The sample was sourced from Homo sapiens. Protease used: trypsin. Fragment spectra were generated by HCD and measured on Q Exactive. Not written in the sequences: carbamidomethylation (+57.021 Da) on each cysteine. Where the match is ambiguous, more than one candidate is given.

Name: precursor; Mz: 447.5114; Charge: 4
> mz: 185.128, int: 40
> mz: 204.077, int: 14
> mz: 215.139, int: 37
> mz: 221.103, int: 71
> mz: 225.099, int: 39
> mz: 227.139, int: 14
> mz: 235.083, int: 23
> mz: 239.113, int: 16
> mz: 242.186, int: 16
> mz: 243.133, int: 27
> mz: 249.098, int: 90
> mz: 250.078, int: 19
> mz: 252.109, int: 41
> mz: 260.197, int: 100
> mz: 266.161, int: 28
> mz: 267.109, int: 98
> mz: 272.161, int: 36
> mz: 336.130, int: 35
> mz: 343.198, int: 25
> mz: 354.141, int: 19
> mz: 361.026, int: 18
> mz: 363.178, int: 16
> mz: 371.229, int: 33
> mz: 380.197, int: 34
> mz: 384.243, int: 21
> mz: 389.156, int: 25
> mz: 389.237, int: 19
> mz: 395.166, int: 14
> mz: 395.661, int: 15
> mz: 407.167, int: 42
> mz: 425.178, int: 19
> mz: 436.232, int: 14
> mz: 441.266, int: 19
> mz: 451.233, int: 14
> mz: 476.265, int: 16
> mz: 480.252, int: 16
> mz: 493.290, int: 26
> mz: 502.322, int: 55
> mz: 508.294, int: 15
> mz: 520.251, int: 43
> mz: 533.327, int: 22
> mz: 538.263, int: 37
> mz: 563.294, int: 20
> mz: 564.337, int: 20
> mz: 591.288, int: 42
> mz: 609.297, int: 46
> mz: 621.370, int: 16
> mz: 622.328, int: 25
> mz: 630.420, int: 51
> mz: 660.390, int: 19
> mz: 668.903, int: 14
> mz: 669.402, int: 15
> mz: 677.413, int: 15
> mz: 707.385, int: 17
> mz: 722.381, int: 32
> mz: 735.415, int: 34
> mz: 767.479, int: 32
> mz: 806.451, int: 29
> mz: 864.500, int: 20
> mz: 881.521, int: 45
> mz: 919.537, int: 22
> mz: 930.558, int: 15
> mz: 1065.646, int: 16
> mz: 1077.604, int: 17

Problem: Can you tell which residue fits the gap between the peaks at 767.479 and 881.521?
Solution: The gap is 114.042, which matches asparagine (N), residue mass 114.043.

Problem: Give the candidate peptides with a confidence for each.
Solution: ALEHSALAINHKLEIK (99%)

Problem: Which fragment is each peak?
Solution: 185.128 -> b2, 242.186 -> y2-H2O, 260.197 -> y2, 272.161 -> internal SAL, 336.130 -> internal EHS-H2O, 343.198 -> internal SALA, 354.141 -> internal EHS, 371.229 -> y3-H2O, 384.243 -> y6 2+, 389.237 -> y3, 425.178 -> internal EHSA, 436.232 -> internal AINH, 441.266 -> y7 2+, 451.233 -> b4, 493.290 -> internal INHK, 502.322 -> y4, 520.251 -> b5-H2O, 533.327 -> y9 2+, 538.263 -> b5, 591.288 -> b6-H2O, 609.297 -> b6, 630.420 -> y5, 660.390 -> y12-NH3 2+, 668.903 -> y12 2+, 669.402 -> y12 2+ 13C, 722.381 -> b7, 767.479 -> y6, 864.500 -> y7-NH3, 881.521 -> y7, 1065.646 -> y9